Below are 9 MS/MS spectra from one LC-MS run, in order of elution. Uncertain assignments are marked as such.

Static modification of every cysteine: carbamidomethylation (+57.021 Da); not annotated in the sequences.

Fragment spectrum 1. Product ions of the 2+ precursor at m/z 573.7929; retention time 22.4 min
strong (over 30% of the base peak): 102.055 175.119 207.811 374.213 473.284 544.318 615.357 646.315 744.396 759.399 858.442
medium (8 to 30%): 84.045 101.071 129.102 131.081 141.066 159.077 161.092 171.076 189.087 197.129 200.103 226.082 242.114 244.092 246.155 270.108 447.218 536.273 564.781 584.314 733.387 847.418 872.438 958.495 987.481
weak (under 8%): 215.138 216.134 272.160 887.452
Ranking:
  TSAQLAQEGGGK [0.90]
Modified residues: none
Formula: C46H79N15O19
Theoretical neutral mass: 1145.5677 Da
Intensity explained: 28%
Organism: Amycolatopsis mediterranei
Order taken from the database: T1-S2, A6-Q7, E8-K12
Peak identities:
* 84.045 = imm. E-H2O
* 101.071 = imm. Q
* 102.055 = imm. E
* 129.102 = y1-H2O+
* 161.092 = a2+
* 171.076 = b2-H2O+
* 189.087 = b2+
* 242.114 = b3-H2O+
* 447.218 = y5+
* 564.781 = precursor-H2O++
* 646.315 = y7+
* 759.399 = y8+
* 887.452 = y9+
* 958.495 = y10+
Probable second peptide in the scan: GTENEAAVQAR (2+), giving b2+ 159.077, y1+ 175.119, y2+ 246.155, y3+ 374.213, y4+ 473.284, y5+ 544.318, y6+ 615.357, y7+ 744.396, y8+ 858.442, y9+ 987.481

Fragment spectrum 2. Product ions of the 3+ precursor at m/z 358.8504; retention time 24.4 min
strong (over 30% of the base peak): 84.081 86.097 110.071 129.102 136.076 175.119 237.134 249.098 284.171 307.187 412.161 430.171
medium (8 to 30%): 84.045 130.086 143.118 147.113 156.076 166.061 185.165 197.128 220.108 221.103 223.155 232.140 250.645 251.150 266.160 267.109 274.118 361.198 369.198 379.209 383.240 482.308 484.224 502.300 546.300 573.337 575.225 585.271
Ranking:
  EHYYVVHK [0.99]
Modified residues: none
Formula: C51H71N13O13
Theoretical neutral mass: 1073.5294 Da
Intensity explained: 56%
Organism: Amycolatopsis mediterranei
Order taken from the database: E1-H2
Peak identities:
* 84.045 = imm. E-H2O
* 84.081 = imm. K-NH3
* 110.071 = imm. H
* 129.102 = y1-H2O+
* 130.086 = y1-NH3+
* 136.076 = imm. Y
* 147.113 = y1+
* 237.134 = internal VH
* 249.098 = b2-H2O+
* 266.160 = y2-H2O+
* 267.109 = b2+
* 284.171 = y2+
* 383.240 = y3+
* 412.161 = b3-H2O+
* 430.171 = b3+
* 482.308 = y4+
* 575.225 = b4-H2O+
Probable second peptide in the scan: HLQLTDHGR (3+), giving y1+ 175.119, y2+ 232.140, b2+ 251.150, y3+ 369.198, b3+ 379.209, y4+ 484.224, y5+ 585.271

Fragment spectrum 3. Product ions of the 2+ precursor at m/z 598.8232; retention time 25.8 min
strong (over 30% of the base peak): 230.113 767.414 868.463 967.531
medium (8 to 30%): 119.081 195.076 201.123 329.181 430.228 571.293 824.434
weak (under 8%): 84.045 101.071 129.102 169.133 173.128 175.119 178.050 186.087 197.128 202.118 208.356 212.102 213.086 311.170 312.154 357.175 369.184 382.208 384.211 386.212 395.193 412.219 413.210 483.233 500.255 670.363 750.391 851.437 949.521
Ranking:
  TQVTPVANPNR [0.99]
Modified residues: none
Formula: C50H85N17O17
Theoretical neutral mass: 1195.6309 Da
Intensity explained: 86%
Organism: Amycolatopsis mediterranei
Order taken from the database: T1-Q2, P9-N10
Peak identities:
* 84.045 = imm. Q-NH3
* 101.071 = imm. Q
* 169.133 = internal PV-CO
* 173.128 = internal VT-CO
* 175.119 = y1+
* 186.087 = internal AN
* 197.128 = internal PV
* 201.123 = internal VT
* 202.118 = a2+
* 212.102 = b2-H2O+
* 213.086 = b2-NH3+
* 230.113 = b2+
* 311.170 = b3-H2O+
* 312.154 = b3-NH3+
* 329.181 = b3+
* 369.184 = y3-NH3+
* 382.208 = internal PVAN
* 384.211 = y7++
* 386.212 = y3+
* 412.219 = b4-H2O+
* 430.228 = b4+
* 483.233 = y4-NH3+
* 500.255 = y4+
* 571.293 = y5+
* 670.363 = y6+
* 750.391 = y7-NH3+
* 767.414 = y7+
* 851.437 = y8-NH3+
* 868.463 = y8+
* 949.521 = y9-H2O+
* 967.531 = y9+

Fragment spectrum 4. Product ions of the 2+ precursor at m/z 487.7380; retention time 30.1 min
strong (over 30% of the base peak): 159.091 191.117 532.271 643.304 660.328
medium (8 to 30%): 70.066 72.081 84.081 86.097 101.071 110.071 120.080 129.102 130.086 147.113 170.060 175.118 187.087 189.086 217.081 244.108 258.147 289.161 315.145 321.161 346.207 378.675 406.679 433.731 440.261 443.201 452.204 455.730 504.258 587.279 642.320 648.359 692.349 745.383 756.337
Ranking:
  AGWQGEAQK [0.99]
Modified residues: none
Formula: C42H63N13O14
Theoretical neutral mass: 973.4617 Da
Intensity explained: 49%
Organism: Amycolatopsis mediterranei
Order taken from the database: A1-W3, G5-E6, A7-Q8
Peak identities:
* 84.081 = imm. K-NH3
* 101.071 = a2+
* 129.102 = y1-H2O+
* 130.086 = y1-NH3+
* 147.113 = y1+
* 159.091 = imm. W
* 244.108 = internal GW
* 258.147 = y2-NH3+
* 315.145 = b3+
* 346.207 = y3+
* 443.201 = b4+
* 532.271 = y5+
* 642.320 = y6-H2O+
* 643.304 = y6-NH3+
* 660.328 = y6+

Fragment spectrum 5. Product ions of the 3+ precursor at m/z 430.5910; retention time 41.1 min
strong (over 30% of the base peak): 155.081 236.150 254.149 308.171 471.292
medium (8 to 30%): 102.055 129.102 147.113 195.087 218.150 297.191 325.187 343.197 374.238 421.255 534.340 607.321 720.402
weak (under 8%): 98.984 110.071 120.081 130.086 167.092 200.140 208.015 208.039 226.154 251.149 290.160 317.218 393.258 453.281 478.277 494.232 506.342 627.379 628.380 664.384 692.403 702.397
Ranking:
  GHLLLEGVPGVAK [0.99]
Modified residues: none
Formula: C59H100N16O16
Theoretical neutral mass: 1288.7503 Da
Intensity explained: 86%
Organism: Amycolatopsis mediterranei
Order taken from the database: G1-H2
Peak identities:
* 102.055 = imm. E
* 110.071 = imm. H
* 129.102 = y1-H2O+
* 130.086 = y1-NH3+
* 147.113 = y1+
* 155.081 = internal PG
* 167.092 = a2+
* 195.087 = b2+
* 200.140 = y2-H2O+
* 218.150 = y2+
* 236.150 = y5++
* 251.149 = internal HL
* 254.149 = internal GVP
* 290.160 = b3-H2O+
* 308.171 = b3+
* 317.218 = y3+
* 325.187 = internal PGVA
* 374.238 = y4+
* 393.258 = a4+
* 421.255 = b4+
* 471.292 = y5+
* 506.342 = a5+
* 534.340 = b5+
* 627.379 = y7+
* 702.397 = b7-H2O+
* 720.402 = b7+

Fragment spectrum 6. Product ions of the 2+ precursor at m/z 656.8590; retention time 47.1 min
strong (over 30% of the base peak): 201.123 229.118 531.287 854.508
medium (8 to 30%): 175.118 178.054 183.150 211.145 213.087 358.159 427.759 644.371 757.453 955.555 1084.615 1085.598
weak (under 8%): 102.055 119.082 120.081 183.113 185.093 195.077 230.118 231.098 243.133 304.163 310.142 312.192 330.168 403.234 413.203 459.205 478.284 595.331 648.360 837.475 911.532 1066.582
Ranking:
  DLETPLIGAVER [0.99]
Modified residues: none
Formula: C57H97N15O20
Theoretical neutral mass: 1311.7034 Da
Intensity explained: 86%
Organism: Amycolatopsis mediterranei
Order taken from the database: D1-L2, G8-A9
Peak identities:
* 102.055 = imm. E
* 175.118 = y1+
* 183.150 = internal PL-CO
* 201.123 = a2+
* 211.145 = internal PL
* 213.087 = internal ET-H2O
* 229.118 = b2+
* 231.098 = internal ET
* 243.133 = internal LE
* 304.163 = y2+
* 312.192 = internal TPL
* 330.168 = a3+
* 358.159 = b3+
* 403.234 = y3+
* 427.759 = y8++
* 459.205 = b4+
* 478.284 = y9++
* 531.287 = y5+
* 644.371 = y6+
* 757.453 = y7+
* 837.475 = y8-NH3+
* 854.508 = y8+
* 955.555 = y9+
* 1066.582 = y10-H2O+

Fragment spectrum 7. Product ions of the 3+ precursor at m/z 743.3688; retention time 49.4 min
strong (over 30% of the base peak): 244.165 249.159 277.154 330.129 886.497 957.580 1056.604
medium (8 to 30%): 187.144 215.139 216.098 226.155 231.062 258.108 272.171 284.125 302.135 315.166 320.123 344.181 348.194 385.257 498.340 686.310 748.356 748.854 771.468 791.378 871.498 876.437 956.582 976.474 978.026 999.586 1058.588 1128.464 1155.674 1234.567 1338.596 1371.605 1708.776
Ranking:
  YLAEGLPIHADDLAEFGGDPK [0.90]
Modified residues: none
Formula: C101H150N24O33
Theoretical neutral mass: 2227.0797 Da
Intensity explained: 39%
Organism: Amycolatopsis mediterranei
Order taken from the database: Y1-L2, G5-L6, P7-I8, A10-D19, P20-K21
Peak identities:
* 226.155 = y2-H2O+
* 244.165 = y2+
* 249.159 = a2+
* 258.108 = internal AEG
* 277.154 = b2+
* 348.194 = b3+
* 686.310 = y13++
* 791.378 = y15++
* 876.437 = y17++
* 976.474 = y19++
* 1234.567 = y12+
* 1371.605 = y13+

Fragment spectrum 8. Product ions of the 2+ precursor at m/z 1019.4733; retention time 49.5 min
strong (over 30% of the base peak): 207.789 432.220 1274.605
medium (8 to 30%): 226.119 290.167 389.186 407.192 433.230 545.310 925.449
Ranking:
  DKYGSDVTTFTYDLGGNGK [0.60]
Peak identities:
* 226.119 = b2-H2O+
* 389.186 = b3-H2O+
* 407.192 = b3+
* 432.220 = y5+
* 545.310 = y6+

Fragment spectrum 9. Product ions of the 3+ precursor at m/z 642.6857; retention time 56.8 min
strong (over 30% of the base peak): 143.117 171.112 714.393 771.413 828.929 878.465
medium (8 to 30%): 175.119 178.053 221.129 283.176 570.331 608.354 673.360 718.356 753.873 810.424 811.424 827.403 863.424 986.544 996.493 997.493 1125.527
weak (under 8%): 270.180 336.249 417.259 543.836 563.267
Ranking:
  GIVDNPDEVRVELLTTR [0.90]
Modified residues: none
Formula: C82H140N24O29
Theoretical neutral mass: 1925.0218 Da
Intensity explained: 70%
Organism: Amycolatopsis mediterranei
Order taken from the database: G1-I2, P6-D7, V9-T16
Peak identities:
* 143.117 = a2+
* 171.112 = b2+
* 175.119 = y1+
* 270.180 = b3+
* 543.836 = y9++
* 608.354 = y10++
* 714.393 = y12++
* 771.413 = y13++
* 828.929 = y14++
* 878.465 = y15++

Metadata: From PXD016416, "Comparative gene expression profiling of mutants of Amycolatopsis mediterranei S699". Species of origin: Amycolatopsis mediterranei S699. The protein sample was treated with trypsin for digestion. MS instrument: Q Exactive.